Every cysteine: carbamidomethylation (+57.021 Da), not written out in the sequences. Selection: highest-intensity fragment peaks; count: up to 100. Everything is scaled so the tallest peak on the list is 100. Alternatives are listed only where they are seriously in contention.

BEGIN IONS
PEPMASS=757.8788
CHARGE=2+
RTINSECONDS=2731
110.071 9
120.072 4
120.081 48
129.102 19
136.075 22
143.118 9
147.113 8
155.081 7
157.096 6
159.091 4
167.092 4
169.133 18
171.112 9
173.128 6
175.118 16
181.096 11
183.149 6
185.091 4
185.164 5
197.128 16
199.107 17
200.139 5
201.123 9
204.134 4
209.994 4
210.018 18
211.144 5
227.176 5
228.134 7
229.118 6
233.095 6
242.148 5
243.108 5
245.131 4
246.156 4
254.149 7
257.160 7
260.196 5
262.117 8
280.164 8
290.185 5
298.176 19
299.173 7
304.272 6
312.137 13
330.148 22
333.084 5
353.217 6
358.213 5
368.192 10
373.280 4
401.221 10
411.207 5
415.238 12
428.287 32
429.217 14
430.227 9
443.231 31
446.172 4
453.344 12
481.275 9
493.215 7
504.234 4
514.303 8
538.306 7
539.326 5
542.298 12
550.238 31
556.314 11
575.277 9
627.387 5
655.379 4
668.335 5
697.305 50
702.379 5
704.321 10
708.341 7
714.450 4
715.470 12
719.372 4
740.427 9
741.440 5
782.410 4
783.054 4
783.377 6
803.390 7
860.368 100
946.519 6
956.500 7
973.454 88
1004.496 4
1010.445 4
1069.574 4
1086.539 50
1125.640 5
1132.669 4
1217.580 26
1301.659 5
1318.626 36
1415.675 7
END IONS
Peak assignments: y1 at 175.118, y4 at 493.215, y5 at 550.238, y6 at 697.305, y7 at 860.368, y8 at 973.454, y9 at 1086.539, y10 at 1217.580, y11 at 1318.626, y12 at 1415.675, y12^2+ at 708.341, b2 at 197.128, b3 at 298.176, b4 at 429.217, b5 at 542.298, b6 at 655.379, b3-H2O at 280.164, b4-H2O at 411.207, a2 at 169.133, a4 at 401.221, a5 at 514.303, a6 at 627.387, internal PT-CO at 171.112, internal PT-H2O at 181.096, internal PT at 199.107, internal LL at 227.176, internal TM at 233.095, internal ML at 245.131, internal FGG at 262.117, internal PTM-H2O at 312.137, internal PTM at 330.148, internal MLL at 358.213, internal PTML at 443.231, internal PTMLL at 556.314, internal PTMLLY at 719.372, Imm-F at 120.081, Imm-Y at 136.075
Plausible peptides:
- VPTMLLYFGGTCR, probability 99%
PTMs: only the fixed ones | Formula: C68H107N17O18S2 | Calculated mass: 1513.7421 Da | Mass error: +0.6 ppm | Matched intensity: 63% | Backbone bonds with an ion: 10 of 12 | From protein: Putative phosducin (TGGT1_246100, S7W9G8) | Precursor neutral mass: 1513.743 Da

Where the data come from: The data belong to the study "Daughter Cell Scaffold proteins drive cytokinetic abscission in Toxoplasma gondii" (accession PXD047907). Sample from Toxoplasma gondii GT1. Sample details: material: tachyzoites. The sample was digested using trypsin. For these measurements the instrument was Q Exactive.